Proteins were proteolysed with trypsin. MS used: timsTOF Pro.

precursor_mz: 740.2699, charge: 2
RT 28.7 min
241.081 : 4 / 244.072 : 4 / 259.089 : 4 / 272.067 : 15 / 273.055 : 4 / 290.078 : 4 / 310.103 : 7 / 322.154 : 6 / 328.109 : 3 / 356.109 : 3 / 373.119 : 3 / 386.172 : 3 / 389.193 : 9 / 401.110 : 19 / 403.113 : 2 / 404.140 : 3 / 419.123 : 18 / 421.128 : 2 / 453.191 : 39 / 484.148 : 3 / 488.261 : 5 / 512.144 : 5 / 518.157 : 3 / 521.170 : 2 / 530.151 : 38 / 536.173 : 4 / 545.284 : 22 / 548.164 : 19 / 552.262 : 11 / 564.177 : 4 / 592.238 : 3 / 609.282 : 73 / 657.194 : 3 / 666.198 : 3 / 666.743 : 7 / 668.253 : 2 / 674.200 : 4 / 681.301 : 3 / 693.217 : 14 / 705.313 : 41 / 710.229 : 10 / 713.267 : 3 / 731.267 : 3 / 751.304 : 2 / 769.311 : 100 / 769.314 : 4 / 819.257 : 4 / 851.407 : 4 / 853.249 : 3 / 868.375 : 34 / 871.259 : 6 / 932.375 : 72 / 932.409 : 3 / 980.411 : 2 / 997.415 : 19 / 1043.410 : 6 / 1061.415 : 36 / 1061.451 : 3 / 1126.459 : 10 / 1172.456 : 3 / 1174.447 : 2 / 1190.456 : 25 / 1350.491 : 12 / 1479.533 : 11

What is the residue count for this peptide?
Peptide length = 11 residues.

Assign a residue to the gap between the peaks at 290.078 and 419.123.
Gap 129.045: glutamate (E), residue mass 129.043.

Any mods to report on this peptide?
Yes. Modification(s): carbamidomethylation on C2, carbamidomethylation on C6 and oxidation on M10.

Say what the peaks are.
609.282 y5, 932.375 y7, 705.313 y6-CH4SO, 453.191 y3, 530.151 b4-H2O, 1061.415 y8, 868.375 y7-CH4SO, 1190.456 y9, 545.284 y5-CH4SO, 548.164 b4, 997.415 y8-CH4SO, 401.110 b3-H2O, 419.123 b3, 272.067 b2-H2O, 693.217 b5-H2O, 1350.491 y10, 552.262 y4, 1479.533 precursor, 1126.459 y9-CH4SO, 389.193 y3-CH4SO, 666.743 y10-H2O^2+, 322.154 y2, 1043.410 y8-H2O, 871.259 b6, 488.261 y4-CH4SO, 241.081 int. EE-H2O, 259.089 int. EE, 290.078 b2, 769.314 y6, 1172.456 y9-H2O, 853.249 b6-H2O, 731.267 precursor-H2O^2+

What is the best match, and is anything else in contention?
  EC(+57.02)EEYC(+57.02)GVMM(+15.99)R, good

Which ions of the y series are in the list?
y2, y3, y4, y5, y6, y7, y8, y9 and y10.

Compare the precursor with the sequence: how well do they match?
The m/z calculates to 740.2722, so the error is -3.1 ppm.

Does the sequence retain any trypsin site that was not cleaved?
No, none.

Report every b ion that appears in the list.
b2, b3, b4 and b6.